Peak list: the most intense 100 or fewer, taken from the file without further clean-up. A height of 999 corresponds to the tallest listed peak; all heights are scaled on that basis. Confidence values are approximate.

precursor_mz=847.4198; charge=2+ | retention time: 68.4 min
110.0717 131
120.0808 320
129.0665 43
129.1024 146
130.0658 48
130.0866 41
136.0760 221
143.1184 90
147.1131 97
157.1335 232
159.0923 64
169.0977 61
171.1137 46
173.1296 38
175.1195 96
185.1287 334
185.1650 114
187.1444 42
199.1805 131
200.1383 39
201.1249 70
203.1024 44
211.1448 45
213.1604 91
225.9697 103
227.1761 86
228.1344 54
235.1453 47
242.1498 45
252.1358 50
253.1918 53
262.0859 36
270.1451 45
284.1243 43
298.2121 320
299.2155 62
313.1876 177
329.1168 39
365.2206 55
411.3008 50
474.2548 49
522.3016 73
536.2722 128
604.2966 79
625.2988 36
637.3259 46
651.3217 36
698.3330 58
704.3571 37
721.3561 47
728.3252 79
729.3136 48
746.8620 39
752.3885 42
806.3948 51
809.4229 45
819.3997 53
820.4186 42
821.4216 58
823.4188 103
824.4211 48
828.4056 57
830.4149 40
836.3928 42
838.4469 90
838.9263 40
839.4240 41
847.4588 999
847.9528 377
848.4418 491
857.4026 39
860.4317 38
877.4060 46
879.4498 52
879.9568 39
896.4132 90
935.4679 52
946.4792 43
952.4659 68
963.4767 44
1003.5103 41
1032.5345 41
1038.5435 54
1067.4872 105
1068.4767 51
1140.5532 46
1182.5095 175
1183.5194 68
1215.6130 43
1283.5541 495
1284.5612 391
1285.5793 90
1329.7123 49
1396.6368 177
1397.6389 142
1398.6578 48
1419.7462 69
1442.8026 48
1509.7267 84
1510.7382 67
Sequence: AILITDDEWDFVTR 90%
Formula: C77H116N18O25; Cleavages seen: 10 of 13; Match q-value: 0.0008; Specificity: one end was not made by the enzyme; Order taken from the database: A1-I2, F11-T13
Fragment matches: 175.1195 [y1 +R] | 522.3016 [y4 +FVT] | 637.3259 [y5 +D] | 823.4188 [y6 +W] | 952.4659 [y7 +E] | 1067.4872 [y8 +D] | 1182.5095 [y9 +D] | 1283.5541 [y10 +T] | 1396.6368 [y11 +I] | 1509.7267 [y12 +L] | 185.1287 [b2 +AI] | 298.2121 [b3 +L] | 411.3008 [b4 +I] | 806.3948 [y6-17] | 746.8620 [y12-17^2] | 157.1335 [a2] | 838.9263 [p-17^2] | 120.0808 [F immonium] | 159.0923 [W immonium] | 299.2155 [b3 13C] | 824.4211 [y6 13C] | 839.4240 [p-17^2 13C] | 1183.5194 [y9 13C] | 1284.5612 [y10 13C] | 1397.6389 [y11 13C] | 1510.7382 [y12 13C]

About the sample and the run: Species of origin: Scophthalmus maximus. Sample conditions: material: liver lipid droplets; time: 48 hours post-injection; treatment: PBS injection (control). The proteins had been digested by trypsin. Acquisition details: instrument Q Exactive HF, fragmentation HCD.